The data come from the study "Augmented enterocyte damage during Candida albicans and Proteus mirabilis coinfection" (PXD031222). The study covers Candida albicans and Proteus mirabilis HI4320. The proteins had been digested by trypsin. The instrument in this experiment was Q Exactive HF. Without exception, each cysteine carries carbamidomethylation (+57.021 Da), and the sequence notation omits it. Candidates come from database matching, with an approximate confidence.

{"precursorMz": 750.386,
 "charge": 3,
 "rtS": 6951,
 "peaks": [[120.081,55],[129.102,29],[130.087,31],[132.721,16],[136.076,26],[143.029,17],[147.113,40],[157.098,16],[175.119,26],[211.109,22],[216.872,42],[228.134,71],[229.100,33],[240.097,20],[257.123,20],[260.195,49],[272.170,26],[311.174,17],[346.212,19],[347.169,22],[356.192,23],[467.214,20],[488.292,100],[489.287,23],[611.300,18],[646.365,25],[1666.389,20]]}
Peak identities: {"y1+": 147.11, "y2+": 260.20, "y4+": 488.29, "y6+": 646.37, "y9++": 489.29, "b2+": 228.13, "b3+": 356.19, "y1-H2O+": 129.10, "y1-NH3+": 130.09, "b2-NH3+": 211.11, "PM internal": 229.10, "QQ internal": 257.12, "QFA internal": 347.17, "immonium F": 120.08}
Plausible peptides: {"VQQGM[+15.9949]TQQQVQFALGTPMLK": 0.90}
Chemical formula: C97H161N27O30S2
Calculated mass: 2248.1344 Da
Backbone bonds with an ion: 7 of 19
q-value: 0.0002
Protein: Outer membrane protein assembly factor BamE (smpA, B4F062)
Protein positions: 46-65
Species: Proteus mirabilis
Measured neutral mass: 2248.136 Da